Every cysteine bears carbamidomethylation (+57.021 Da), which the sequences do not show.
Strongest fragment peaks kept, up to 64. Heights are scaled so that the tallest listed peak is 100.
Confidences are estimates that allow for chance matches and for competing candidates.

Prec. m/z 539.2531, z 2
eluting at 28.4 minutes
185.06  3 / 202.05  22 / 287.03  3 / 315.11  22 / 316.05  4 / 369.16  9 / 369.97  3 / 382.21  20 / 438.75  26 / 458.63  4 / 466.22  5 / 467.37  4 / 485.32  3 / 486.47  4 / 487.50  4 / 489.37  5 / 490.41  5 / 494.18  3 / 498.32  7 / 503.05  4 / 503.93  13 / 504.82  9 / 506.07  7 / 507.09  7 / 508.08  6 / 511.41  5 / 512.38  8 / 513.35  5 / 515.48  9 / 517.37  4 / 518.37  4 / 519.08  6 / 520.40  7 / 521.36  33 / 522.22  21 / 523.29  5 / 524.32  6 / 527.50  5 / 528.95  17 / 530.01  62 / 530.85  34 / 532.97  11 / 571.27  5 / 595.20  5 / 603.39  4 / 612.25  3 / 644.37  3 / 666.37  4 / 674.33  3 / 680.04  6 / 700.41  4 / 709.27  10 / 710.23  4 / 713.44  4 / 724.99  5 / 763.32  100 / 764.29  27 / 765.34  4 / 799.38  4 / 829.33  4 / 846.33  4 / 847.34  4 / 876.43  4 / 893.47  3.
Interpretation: SNLPAESM(ox)GR - firm
Modified residues: oxidation on M8
Formula: C42H72N14O17S
Mass error: -0.4 ppm
Cleavages seen: 5 of 9
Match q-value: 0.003
Residues whose order the peaks leave open: S1-N2, A5-E6, S7-M8, G9-R10
Peaks accounted for:
185.06,b2-17
202.05,b2
315.11,b3
382.21,y7^2
438.75,y8^2
530.01,precursor-18^2
612.25,b6
666.37,y6
763.32,y7
764.29,y7+i
829.33,b8-17
846.33,b8
876.43,y8

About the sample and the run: The digestion used trypsin. Spectra were acquired by CID fragmentation. MS2 resolution: low (0.5 m/z tolerance).